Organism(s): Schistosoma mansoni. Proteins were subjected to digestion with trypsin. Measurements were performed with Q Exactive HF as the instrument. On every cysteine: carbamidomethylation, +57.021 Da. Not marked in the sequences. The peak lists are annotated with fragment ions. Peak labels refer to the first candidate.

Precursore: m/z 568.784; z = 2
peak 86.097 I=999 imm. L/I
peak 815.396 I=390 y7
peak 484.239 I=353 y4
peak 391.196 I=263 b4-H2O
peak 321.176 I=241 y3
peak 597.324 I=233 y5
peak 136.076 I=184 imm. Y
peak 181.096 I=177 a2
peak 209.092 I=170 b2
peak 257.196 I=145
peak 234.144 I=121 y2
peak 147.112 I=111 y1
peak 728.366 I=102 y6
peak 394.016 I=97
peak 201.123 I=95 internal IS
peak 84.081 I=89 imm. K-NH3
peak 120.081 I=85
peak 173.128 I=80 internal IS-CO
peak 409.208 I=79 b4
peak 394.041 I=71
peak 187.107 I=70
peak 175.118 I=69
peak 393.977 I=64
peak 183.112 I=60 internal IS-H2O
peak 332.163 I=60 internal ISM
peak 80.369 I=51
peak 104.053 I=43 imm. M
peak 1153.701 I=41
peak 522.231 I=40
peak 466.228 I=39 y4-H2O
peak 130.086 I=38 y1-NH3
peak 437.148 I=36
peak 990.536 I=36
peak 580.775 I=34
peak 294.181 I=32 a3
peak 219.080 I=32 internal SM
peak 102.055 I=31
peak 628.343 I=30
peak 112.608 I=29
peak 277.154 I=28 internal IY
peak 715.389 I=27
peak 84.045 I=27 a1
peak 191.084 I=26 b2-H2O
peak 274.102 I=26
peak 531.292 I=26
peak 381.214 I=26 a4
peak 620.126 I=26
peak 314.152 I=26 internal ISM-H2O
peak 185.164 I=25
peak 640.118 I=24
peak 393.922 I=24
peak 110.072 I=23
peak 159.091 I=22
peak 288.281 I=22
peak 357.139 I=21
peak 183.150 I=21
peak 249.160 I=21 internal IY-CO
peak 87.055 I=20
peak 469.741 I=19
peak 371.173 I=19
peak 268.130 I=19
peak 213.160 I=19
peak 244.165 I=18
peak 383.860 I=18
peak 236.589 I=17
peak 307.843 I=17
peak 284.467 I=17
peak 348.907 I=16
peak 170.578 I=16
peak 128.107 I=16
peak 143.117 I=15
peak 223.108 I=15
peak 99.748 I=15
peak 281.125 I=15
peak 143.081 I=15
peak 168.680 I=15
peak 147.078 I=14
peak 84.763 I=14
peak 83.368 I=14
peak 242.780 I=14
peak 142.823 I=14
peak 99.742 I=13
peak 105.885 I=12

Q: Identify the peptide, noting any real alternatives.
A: [-17.0265]-QPISMIYSSK
Estimated confidence: 0.99

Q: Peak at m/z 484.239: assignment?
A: m/z 484.239 represents y4, namely the last 4 residues (YSSK), charge 1+.

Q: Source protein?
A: Integrin beta (beta-Int1, E7BBC0), residues 705 to 714 (not unique: other genes encoding it, 1).

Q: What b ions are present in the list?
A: b2 and b4.

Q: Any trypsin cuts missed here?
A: No missed sites.